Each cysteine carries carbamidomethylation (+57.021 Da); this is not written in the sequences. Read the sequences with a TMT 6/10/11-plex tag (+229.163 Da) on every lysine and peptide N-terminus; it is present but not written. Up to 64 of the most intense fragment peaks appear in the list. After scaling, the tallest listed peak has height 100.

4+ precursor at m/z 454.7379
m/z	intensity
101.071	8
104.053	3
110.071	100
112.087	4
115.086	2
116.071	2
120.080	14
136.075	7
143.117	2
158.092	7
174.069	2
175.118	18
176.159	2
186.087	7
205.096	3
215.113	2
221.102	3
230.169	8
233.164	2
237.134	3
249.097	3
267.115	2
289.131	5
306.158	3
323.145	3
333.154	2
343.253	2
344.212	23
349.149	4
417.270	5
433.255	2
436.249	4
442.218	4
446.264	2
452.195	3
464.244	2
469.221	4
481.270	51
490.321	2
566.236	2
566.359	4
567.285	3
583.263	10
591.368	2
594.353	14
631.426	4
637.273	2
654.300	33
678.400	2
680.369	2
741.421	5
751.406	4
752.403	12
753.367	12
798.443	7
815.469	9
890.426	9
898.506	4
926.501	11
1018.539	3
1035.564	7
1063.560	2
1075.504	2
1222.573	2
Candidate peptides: {"NHIFGQHVANYMR": 0.99}
Modified residues: only the fixed ones | Elemental formula: C78[13C]4H123N24[15N]O20S | Theoretical neutral mass: 1814.9201 Da | Error: +1.3 ppm | Share of listed intensity explained: 83% | Cleavages seen: 12 of 12 | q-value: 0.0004 | Protein's organism: Nematostella vectensis | Measured neutral mass: 1814.922 Da | Stretches of unproven order: none
Assigned peaks:
101.071	8	immonium Q
104.053	3	immonium M
110.071	100	immonium H
112.087	4	immonium R-NH3
115.086	2	unassigned
116.071	2	unassigned
120.080	14	immonium F
136.075	7	immonium Y
143.117	2	unassigned
158.092	7	y1-NH3+
174.069	2	unassigned
175.118	18	y1+
176.159	2	unassigned
186.087	7	int(GQ)
205.096	3	int(FG)
215.113	2	unassigned
221.102	3	unassigned
230.169	8	cleaved tag
233.164	2	unassigned
237.134	3	int(HV)
249.097	3	unassigned
267.115	2	unassigned
289.131	5	y2-NH3+
306.158	3	y2+
323.145	3	int(GQH)
333.154	2	int(FGQ)
343.253	2	unassigned
344.212	23	b1+
349.149	4	int(ANY)
417.270	5	unassigned
433.255	2	unassigned
436.249	4	unassigned
442.218	4	unassigned
446.264	2	unassigned
452.195	3	y3-NH3+
464.244	2	b2-NH3+
469.221	4	y3+
481.270	51	b2+
490.321	2	unassigned
566.236	2	y4-NH3+
566.359	4	a3+
567.285	3	unassigned
583.263	10	y4+
591.368	2	unassigned
594.353	14	b3+
631.426	4	unassigned
637.273	2	y5-NH3+
654.300	33	y5+
678.400	2	unassigned
680.369	2	unassigned
741.421	5	b4+
751.406	4	unassigned
752.403	12	unassigned
753.367	12	y6+
798.443	7	b5+
815.469	9	unassigned
890.426	9	y7+
898.506	4	a6+
926.501	11	b6+
1018.539	3	unassigned
1035.564	7	a7+
1063.560	2	b7+
1075.504	2	y9+
1222.573	2	y10+

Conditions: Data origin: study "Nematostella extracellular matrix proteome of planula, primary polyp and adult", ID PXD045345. In terms of species, the sample is from Nematostella vectensis. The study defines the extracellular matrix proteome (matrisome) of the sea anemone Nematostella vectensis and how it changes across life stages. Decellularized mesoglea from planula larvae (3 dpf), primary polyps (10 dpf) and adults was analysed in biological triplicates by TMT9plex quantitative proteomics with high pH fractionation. The sample: material: decellularized mesoglea (extracellular matrix). The protease used was trypsin. The mass spectrometer used for acquisition was Q Exactive.